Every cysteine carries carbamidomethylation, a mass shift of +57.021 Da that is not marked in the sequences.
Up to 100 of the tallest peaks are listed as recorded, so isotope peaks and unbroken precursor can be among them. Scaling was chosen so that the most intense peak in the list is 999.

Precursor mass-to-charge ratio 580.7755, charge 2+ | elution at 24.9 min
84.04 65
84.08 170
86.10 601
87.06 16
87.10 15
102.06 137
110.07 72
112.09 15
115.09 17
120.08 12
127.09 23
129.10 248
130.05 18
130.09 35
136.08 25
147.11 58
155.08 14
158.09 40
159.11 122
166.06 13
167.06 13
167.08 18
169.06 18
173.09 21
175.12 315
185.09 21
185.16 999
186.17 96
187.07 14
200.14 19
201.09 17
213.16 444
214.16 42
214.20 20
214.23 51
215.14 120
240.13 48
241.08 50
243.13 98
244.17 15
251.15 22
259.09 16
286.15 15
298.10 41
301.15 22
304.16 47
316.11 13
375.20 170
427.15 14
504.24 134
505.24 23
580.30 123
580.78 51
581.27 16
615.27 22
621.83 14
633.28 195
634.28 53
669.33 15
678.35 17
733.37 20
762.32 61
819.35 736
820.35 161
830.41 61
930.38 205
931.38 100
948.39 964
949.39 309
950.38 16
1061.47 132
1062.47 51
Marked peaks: 175.12 is y1 +R, 304.16 is y2 +E, 375.20 is y3 +A, 504.24 is y4 +E, 633.28 is y5 +E, 762.32 is y6 +E, 819.35 is y7 +G, 948.39 is y8 +E, 1061.47 is y9 +L, 213.16 is b2 +VL, 158.09 is y1-17, 286.15 is y2-18, 615.27 is y5-18, 930.38 is y8-18, 185.16 is a2, 169.06 is internal EG-18, 173.09 is internal EA-28, 187.07 is internal EG, 201.09 is internal EA, 215.14 is internal LE-28, 241.08 is internal EE-18, 243.13 is internal LE, 259.09 is internal EE, 298.10 is internal EGE-18, 316.11 is internal EGE, 84.04 is immonium E-18, 86.10 is immonium L/I, 102.06 is immonium E, 112.09 is immonium R-17, 87.10 is immonium L/I 13C, 186.17 is a2 13C, 214.16 is b2 13C, 505.24 is y4 13C, 634.28 is y5 13C, 820.35 is y7 13C, 931.38 is y8-18 13C, 949.39 is y8 13C, 950.38 is y8 13C2, 1062.47 is y9 13C
Possible peptides:
  VLEGEEEAER	99%
Mods: none
Molecular formula: C47H77N13O21
Theoretical neutral mass: 1159.5357 Da
Precursor mass error: +0.6 ppm
Share of listed intensity explained: 82%
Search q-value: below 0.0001
Source protein: Uncharacterized protein (DPMN_185310, A0A9D4DK61)
Residues: 515-524
Precursor neutral mass: 1159.536 Da
Order not fixed by the main ion series: none

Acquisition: Biological source: Dreissena polymorpha. Proteins were subjected to digestion with trypsin. These spectra were measured on Q Exactive.